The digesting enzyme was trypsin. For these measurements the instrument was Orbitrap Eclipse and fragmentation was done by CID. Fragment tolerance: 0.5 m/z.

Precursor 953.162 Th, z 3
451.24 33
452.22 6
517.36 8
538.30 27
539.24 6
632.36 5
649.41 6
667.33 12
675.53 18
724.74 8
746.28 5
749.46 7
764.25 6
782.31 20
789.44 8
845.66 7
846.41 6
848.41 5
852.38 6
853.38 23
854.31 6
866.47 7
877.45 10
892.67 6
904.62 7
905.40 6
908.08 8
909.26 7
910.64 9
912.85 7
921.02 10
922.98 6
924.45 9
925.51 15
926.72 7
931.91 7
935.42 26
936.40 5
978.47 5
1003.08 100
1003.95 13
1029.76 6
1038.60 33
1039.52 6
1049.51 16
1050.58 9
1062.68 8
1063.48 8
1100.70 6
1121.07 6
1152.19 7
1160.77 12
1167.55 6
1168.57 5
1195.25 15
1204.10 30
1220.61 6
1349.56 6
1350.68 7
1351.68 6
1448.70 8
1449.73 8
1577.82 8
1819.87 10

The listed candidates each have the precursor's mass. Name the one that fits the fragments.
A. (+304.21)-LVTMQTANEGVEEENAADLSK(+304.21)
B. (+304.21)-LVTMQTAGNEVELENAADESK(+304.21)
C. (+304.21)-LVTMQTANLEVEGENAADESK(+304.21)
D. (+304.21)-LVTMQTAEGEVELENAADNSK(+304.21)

The peptide is (+304.21)-LVTMQTAGNEVELENAADESK(+304.21) (B). Match counts for b and y ions: 14 for A, 19 for B, 17 for C and 11 for D.

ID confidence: 99%
Identified fragments:
y1 451.24
y1 M+1 452.22
b2 517.36
y2 538.30
y2 M+1 539.24
y3-H2O 649.41
y3 667.33
b10++ 675.53
b11++ 724.74
b4 749.46
y4-H2O 764.25
y4 782.31
b12++ 789.44
y5 853.38
y5 M+1 854.31
b5 877.45
b14++ 910.64
y6 924.45
b6 978.47
b16++ 1003.08
b17++ or y7 1038.60
b7 1049.51
b7 M+1 1050.58
b19++ 1160.77
y8 1167.55
y8 M+1 1168.57
b20-H2O++ 1195.25
b20++ 1204.10
b10 1349.56
b11 1448.70
b11 M+1 1449.73
b12 1577.82
b14 1819.87